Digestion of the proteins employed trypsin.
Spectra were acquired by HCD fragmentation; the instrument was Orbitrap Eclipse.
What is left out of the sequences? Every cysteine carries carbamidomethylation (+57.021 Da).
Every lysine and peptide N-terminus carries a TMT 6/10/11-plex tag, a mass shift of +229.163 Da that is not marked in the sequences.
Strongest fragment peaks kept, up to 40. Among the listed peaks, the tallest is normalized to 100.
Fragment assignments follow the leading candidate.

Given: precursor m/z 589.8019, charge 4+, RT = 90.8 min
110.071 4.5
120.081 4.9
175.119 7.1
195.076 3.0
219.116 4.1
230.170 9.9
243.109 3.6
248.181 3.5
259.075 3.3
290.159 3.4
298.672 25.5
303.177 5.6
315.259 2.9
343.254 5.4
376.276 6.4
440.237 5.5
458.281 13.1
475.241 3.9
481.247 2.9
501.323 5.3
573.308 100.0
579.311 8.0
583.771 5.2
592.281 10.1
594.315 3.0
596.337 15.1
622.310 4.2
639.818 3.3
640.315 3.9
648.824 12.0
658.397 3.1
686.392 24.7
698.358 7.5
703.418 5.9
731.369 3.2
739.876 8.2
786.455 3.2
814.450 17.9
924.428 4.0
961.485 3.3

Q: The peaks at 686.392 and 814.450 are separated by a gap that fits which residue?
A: The gap amounts to 128.058; the matching residue is glutamine (Q) at residue mass 128.059.

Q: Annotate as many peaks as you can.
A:
m/z 573.308: b(3)
m/z 298.672: y(4)++
m/z 686.392: b(4)
m/z 814.450: b(5)
m/z 596.337: y(4)
m/z 458.281: b(2)
m/z 648.824: y(10)++
m/z 592.281: y(9)++
m/z 230.170: tag ion
m/z 579.311: y(4)-NH3
m/z 698.358: y(11)++
m/z 175.119: y(1)
m/z 303.177: y(2)
m/z 343.254: b(1)
m/z 583.771: y(9)-NH3++
m/z 110.071: immonium H
m/z 924.428: y(7)-NH3
m/z 640.315: y(10)-NH3++
m/z 243.109: internal-NQ
m/z 290.159: y(4)-NH3++
m/z 639.818: y(10)-H2O++
m/z 961.485: b(6)
m/z 786.455: a(5)
m/z 658.397: a(4)
m/z 315.259: a(1)

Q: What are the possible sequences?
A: IDDLQM(+15.99)VLNQTEDHRQR, 99%

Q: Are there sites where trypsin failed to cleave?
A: 1 found, after R15.